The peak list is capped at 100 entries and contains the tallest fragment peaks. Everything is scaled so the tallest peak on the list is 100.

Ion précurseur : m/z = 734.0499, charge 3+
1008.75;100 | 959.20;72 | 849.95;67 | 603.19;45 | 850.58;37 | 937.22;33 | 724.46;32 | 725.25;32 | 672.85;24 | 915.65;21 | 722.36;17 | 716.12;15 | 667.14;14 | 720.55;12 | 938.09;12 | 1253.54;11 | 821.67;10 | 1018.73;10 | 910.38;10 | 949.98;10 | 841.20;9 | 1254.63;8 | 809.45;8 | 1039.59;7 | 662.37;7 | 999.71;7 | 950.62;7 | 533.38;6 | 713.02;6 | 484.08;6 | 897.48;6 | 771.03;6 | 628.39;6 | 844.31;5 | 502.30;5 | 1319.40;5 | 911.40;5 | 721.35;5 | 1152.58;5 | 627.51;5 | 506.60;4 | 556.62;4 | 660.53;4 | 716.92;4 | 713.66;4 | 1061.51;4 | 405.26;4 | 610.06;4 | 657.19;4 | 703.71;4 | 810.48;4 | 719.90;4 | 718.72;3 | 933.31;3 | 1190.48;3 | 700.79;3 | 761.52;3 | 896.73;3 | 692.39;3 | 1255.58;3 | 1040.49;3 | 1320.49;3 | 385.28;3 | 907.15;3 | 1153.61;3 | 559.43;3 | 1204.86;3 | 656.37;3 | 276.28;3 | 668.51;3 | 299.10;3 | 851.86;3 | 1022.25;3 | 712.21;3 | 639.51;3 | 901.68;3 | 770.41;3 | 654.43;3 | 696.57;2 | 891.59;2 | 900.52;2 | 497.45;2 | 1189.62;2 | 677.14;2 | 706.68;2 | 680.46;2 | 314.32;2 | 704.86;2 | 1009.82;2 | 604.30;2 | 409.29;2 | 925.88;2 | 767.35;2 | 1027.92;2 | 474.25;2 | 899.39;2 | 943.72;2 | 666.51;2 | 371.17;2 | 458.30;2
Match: AIVSMGTTGESATLNQIEHIK, probability 0.99
Modified residues: none; Formula: C93H158N26O33S; Theoretical neutral mass: 2199.1205 Da; Backbone bonds with an ion: 9 of 20; Precursor neutral mass: 2199.128 Da
Interpreted peaks:
y5	639.51
y6	767.35
y11	1253.54
y13++	720.55
y15++	821.67
y16++	849.95
y17++	915.65
y18++	959.20
y19++	1008.75
y19+++	672.85
b4	371.17
b5	502.30
b6	559.43
b8	761.52
y16-H2O++	841.20
y18-H2O++	949.98
b20-H2O++	1018.73
y11 M+1	1254.63

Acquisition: Organisms in this study: Bathymodiolus thermophilus and Bathymodiolus azoricus. Experimental condition: material: gill tissue. Protein digestion was performed with trypsin. MS2 resolution: low (0.5 m/z tolerance).